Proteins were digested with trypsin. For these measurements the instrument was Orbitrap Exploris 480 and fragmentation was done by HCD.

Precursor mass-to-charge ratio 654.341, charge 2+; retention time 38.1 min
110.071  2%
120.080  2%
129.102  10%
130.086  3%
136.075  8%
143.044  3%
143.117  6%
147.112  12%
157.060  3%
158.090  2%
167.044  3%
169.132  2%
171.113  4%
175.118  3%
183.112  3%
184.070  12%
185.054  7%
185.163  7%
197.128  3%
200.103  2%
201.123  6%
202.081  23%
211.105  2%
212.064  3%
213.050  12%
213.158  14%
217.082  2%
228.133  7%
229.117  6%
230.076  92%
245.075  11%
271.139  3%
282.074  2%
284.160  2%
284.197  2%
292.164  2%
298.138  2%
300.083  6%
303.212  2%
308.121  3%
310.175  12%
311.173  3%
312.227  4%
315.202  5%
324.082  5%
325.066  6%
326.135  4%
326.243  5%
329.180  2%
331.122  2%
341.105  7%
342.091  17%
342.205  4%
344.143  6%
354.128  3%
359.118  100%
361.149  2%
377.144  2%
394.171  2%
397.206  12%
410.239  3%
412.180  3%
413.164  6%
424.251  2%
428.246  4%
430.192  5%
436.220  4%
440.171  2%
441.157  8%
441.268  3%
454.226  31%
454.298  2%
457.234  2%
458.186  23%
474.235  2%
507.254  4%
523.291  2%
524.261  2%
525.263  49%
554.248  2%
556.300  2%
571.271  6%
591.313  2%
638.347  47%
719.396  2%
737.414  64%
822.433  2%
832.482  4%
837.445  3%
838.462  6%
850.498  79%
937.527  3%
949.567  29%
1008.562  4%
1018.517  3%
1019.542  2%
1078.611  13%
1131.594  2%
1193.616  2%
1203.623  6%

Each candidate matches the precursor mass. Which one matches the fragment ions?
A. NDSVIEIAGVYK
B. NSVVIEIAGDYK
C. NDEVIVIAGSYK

C fits best. Tally of matched b and y ions: 4 for A, 3 for B and 14 for C.

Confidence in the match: 99%
Identified fragments: 359.118 [b3] | 230.076 [b2] | 850.498 [y8] | 737.414 [y7] | 525.263 [y5] | 638.347 [y6] | 454.226 [y4] | 949.567 [y9] | 458.186 [b4] | 202.081 [a2] | 342.091 [b3-NH3] | 213.158 [int. VI] | 1078.611 [y10] | 397.206 [y3] | 310.175 [y2] | 213.050 [b2-NH3] | 147.112 [y1] | 245.075 [int. DE] | 129.102 [y1-H2O] | 136.075 [immonium Y] | 441.157 [b4-NH3] | 185.163 [int. VI-CO] | 341.105 [b3-H2O] | 201.123 [int. EV-CO] | 344.143 [int. DEV] | 571.271 [b5] | 229.117 [int. EV] | 430.192 [a4] | 326.243 [int. IVI] | 312.227 [int. VIV] | 326.135 [int. DEV-H2O] | 507.254 [y5-H2O] | 832.482 [y8-H2O] | 436.220 [y4-H2O] | 130.086 [y1-NH3] | 212.064 [b2-H2O] | 308.121 [int. GSY] | 441.268 [int. EVIV] | 284.197 [int. VIA] | 440.171 [b4-H2O] | 211.105 [int. EV-H2O] | 292.164 [y2-H2O] | 217.082 [int. DE-CO] | 329.180 [int. IAGS] | 331.122 [a3] | 554.248 [b5-NH3]